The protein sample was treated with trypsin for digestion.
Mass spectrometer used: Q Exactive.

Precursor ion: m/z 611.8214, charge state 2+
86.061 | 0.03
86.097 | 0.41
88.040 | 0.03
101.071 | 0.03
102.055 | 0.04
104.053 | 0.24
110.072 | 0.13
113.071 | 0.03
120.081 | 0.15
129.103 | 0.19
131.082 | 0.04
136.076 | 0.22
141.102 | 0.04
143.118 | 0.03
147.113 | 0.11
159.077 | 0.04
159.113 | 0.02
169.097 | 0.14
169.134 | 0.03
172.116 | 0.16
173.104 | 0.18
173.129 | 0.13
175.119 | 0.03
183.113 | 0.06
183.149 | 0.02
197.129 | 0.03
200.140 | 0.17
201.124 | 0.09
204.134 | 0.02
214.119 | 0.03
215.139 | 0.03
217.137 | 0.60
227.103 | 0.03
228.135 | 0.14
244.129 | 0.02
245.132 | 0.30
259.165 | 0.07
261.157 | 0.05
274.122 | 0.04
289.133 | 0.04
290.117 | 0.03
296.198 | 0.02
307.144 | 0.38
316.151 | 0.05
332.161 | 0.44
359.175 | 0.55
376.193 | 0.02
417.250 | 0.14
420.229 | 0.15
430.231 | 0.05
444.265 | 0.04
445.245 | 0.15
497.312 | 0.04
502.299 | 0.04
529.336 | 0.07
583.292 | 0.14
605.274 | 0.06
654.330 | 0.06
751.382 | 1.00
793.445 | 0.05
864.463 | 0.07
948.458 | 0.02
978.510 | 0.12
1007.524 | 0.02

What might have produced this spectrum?
MLNIPAYIC(cam)K, probability 0.99

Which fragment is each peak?
imm(L/I) (86.097), imm(M) (104.053), y1-H2O (129.103), imm(Y) (136.076), internal PA-CO (141.102), y1 (147.113), internal PA (169.097), internal LN-CO (200.140), a2 (217.137), internal LN (228.135), b2 (245.132), internal IC(cam) (274.122), y2-H2O (289.133), y2-NH3 (290.117), y2 (307.144), internal PAY (332.161), b3 (359.175), y6++ (376.193), y3 (420.229), internal IPAY (445.245), y4 (583.292), internal PAYIC(cam) (605.274), y5 (654.330), y6 (751.382), y7 (864.463), y8 (978.510)

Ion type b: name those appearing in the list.
b2 and b3.

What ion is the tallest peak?
For m/z 751.382, the assignment is y6: the last 6 residues (PAYICK), charge 1+.